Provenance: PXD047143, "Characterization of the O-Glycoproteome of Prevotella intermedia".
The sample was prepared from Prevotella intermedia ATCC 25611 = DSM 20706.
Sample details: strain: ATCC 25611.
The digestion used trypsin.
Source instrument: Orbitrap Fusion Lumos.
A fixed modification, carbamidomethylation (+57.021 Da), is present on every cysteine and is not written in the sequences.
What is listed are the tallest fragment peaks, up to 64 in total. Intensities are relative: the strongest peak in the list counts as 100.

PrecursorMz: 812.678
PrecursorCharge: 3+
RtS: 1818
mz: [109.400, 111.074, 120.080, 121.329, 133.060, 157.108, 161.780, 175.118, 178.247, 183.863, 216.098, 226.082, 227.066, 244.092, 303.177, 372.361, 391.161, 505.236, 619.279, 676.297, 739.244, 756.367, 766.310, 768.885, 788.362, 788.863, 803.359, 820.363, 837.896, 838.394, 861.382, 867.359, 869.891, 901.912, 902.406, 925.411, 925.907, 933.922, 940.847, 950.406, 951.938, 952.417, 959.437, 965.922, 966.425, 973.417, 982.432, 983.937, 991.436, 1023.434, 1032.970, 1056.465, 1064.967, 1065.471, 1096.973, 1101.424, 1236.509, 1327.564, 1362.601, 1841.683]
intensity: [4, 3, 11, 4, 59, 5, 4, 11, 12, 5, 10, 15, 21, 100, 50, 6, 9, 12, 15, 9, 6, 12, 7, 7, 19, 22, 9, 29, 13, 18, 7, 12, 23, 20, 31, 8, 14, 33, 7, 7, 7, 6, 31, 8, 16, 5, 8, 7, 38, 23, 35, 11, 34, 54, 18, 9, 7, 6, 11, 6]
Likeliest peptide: DQFDQYGRPEVSM(+15.99)TM(+15.99)NSDGAR
Confidence: firm
Cleavages seen: 11 of 20; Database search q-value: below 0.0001; Neutral mass: 2435.012 Da; Residues the ladder does not order: D1-Q2, Q5-Y6, G7-V11, S12-M13, S17-D18, G19-A20
Peak identities: b2 244.092 | y19-CH4SO++ isotope 1065.471 | y3 303.177 | y18-CH4SO++ 991.436 | y19-CH4SO++ 1064.967 | y17-CH4SO++ 933.922 | y15++ 820.363 | y18++ 1023.434 | y15-CH4SO++ isotope 788.863 | b2-NH3 227.066 | y15-CH4SO++ 788.362 | y19++ 1096.973 | y17++ isotope 966.425 | y6 619.279 | b2-H2O 226.082 | y8 867.359 | y5 505.236 | Imm-F 120.080 | y13-CH4SO 1362.601 | y1 175.118 | a2 216.098 | y10 1101.424 | b3 391.161 | y8-CH4SO 803.359 | y17++ 965.922 | y7 766.310 | y1-H2O 157.108